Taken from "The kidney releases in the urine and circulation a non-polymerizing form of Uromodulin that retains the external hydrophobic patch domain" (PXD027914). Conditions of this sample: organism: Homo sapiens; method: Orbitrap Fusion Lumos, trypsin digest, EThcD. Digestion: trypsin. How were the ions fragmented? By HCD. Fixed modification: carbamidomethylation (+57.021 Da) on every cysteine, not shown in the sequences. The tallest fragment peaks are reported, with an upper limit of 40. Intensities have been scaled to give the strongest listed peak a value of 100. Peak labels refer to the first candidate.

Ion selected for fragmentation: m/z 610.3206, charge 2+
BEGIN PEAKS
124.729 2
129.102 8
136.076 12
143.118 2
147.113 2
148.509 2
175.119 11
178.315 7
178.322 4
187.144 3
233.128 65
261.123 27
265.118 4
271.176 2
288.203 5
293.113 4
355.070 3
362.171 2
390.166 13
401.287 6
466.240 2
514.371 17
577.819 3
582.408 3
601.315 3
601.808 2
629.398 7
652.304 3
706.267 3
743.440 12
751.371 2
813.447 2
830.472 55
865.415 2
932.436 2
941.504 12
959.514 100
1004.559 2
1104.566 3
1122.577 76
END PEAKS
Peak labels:
  175.119 y1
  288.203 y2
  401.287 y3
  514.371 y4
  629.398 y5
  743.440 y6
  830.472 y7
  959.514 y8
  1122.577 y9
  261.123 b2
  390.166 b3
  706.267 b6
  932.436 b8
  271.176 y2-NH3
  813.447 y7-NH3
  941.504 y8-H2O
  1104.566 y9-H2O
  233.128 a2
  362.171 a3
  601.315 p-H2O^2
  601.808 p-NH3^2
  265.118 YE-CO internal
  293.113 YE internal
  136.076 immonium Y
Candidates, best first: {"PYESNDLLLR": "near certain, 99%"}
PTMs: none
Formula: C54H86N14O18
Calculated monoisotopic mass: 1218.6245 Da
Share of listed intensity explained: 90%
Bond coverage: 9 of 9
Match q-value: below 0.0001
Precursor neutral mass: 1218.627 Da
Order not shown by the fragments: none